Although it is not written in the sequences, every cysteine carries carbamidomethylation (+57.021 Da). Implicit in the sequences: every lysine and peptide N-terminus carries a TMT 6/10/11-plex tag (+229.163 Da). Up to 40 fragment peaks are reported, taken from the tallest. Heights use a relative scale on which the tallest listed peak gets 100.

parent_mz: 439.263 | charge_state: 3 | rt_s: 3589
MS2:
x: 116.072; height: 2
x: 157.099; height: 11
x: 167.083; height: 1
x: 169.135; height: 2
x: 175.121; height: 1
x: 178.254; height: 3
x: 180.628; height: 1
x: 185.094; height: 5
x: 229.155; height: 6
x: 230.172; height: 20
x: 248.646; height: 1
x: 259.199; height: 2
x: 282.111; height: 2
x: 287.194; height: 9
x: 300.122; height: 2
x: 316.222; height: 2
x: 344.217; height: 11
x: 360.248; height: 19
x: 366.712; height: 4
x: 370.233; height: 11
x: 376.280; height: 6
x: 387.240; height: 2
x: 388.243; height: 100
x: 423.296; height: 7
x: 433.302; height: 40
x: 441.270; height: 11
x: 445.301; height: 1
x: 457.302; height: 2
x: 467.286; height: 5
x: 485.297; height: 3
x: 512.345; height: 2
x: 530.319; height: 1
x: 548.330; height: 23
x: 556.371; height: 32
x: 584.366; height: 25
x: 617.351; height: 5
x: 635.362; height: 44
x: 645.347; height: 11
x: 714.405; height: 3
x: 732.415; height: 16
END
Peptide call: GTPVPSDGK
Assignment confidence: 99%
Mods: only the fixed ones
Formula: C52[13C]8H100N12[15N]2O18
Bonds covered: 8 of 8
Protein: Uncharacterized protein (Dhaf_3035, B8FZZ7)
Species: Desulfitobacterium hafniense
Order taken from the database: none
Assigned peaks: 376.28 = y1, 433.30 = y2, 548.33 = y3, 635.36 = y4, 732.42 = y5, 366.71 = y5++, 287.19 = b1, 388.24 = b2, 485.30 = b3, 584.37 = b4, 530.32 = y3-H2O, 617.35 = y4-H2O, 714.41 = y5-H2O, 370.23 = b2-H2O, 467.29 = b3-H2O, 259.20 = a1, 360.25 = a2, 457.30 = a3, 556.37 = a4, 157.10 = internal PS-CO, 167.08 = internal PS-H2O, 185.09 = internal PS, 282.11 = internal PSD-H2O, 300.12 = internal PSD, 230.17 = whole tag

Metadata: Taxon: Desulfitobacterium hafniense DCB-2. Sample details: strain: DCB-2; material: cells; extract: OFF-Gel peptide fraction; fraction: 06. Digestion enzyme: trypsin. The spectra come from Orbitrap Fusion Lumos, and fragmentation was by HCD.